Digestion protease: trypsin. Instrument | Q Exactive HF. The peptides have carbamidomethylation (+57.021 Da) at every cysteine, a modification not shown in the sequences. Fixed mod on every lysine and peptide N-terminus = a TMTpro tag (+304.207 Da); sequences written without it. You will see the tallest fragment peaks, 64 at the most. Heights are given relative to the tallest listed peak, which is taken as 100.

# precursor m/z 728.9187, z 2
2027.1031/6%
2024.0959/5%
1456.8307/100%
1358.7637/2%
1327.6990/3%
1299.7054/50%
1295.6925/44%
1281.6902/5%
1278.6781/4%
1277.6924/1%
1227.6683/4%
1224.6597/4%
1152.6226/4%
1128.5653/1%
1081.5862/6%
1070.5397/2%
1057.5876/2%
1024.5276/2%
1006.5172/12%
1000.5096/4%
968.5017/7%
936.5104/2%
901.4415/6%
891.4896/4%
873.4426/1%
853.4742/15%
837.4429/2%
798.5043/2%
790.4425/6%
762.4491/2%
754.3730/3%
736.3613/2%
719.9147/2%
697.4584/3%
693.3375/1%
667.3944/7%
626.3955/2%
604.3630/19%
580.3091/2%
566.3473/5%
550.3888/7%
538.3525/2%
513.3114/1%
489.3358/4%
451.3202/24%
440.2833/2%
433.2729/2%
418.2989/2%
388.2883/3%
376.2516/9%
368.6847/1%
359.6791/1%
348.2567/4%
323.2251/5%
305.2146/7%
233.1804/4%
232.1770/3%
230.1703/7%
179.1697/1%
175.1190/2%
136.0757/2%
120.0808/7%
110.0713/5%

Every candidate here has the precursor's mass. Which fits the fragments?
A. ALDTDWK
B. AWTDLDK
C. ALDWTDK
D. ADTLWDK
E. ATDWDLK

ALDWTDK, option C.

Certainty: secure, 99%
Labelled peaks:
451.3202 y1
566.3473 y2
667.3944 y3
853.4742 y4
968.5017 y5
1081.5862 y6
376.2516 b1
489.3358 b2
604.3630 b3
790.4425 b4
891.4896 b5
1006.5172 b6
348.2567 a1
762.4491 a4
719.9147 parent-H2O^2+
1456.8307 parent
305.2146 cleaved tag